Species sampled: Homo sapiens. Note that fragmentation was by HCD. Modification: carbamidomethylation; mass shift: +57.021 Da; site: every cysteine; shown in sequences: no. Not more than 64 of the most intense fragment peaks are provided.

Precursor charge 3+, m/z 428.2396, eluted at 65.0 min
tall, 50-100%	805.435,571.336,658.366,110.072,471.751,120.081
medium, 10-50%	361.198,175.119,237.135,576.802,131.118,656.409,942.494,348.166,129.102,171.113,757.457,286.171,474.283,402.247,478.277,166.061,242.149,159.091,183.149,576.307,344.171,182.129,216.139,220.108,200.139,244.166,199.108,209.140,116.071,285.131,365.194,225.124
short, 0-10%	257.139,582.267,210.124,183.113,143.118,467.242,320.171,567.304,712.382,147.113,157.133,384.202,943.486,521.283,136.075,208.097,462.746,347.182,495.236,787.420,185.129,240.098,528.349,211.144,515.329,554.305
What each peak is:
* 805.44 = y(6)
* 571.34 = y(4)
* 658.37 = y(5)
* 110.07 = imm. H
* 471.75 = y(7)++
* 120.08 = imm. F
* 361.20 = y(2)
* 175.12 = y(1)
* 237.14 = int VH
* 576.80 = y(9)-NH3++
* 942.49 = y(7)
* 286.17 = y(4)++
* 474.28 = y(3)
* 478.28 = b(4)
* 242.15 = b(2)
* 159.09 = imm. W
* 183.15 = int PI-CO
* 576.31 = y(9)-H2O++
* 344.17 = y(2)-NH3
* 209.14 = int VH-CO
* 365.19 = int QVH
* 225.12 = b(2)-NH3
* 712.38 = b(6)
* 384.20 = int VHF
* 521.28 = y(8)++
* 462.75 = y(7)-H2O++
* 787.42 = y(6)-H2O
* 211.14 = int PI
* 554.31 = y(4)-NH3
Call: LQVHFSPIWR
Estimated probability: 99%
Cleavages seen: 8 of 9; From protein: Multimerin-2 (MMRN2, Q9H8L6); Residues: 237-246; Residues the ladder does not order: L1-Q2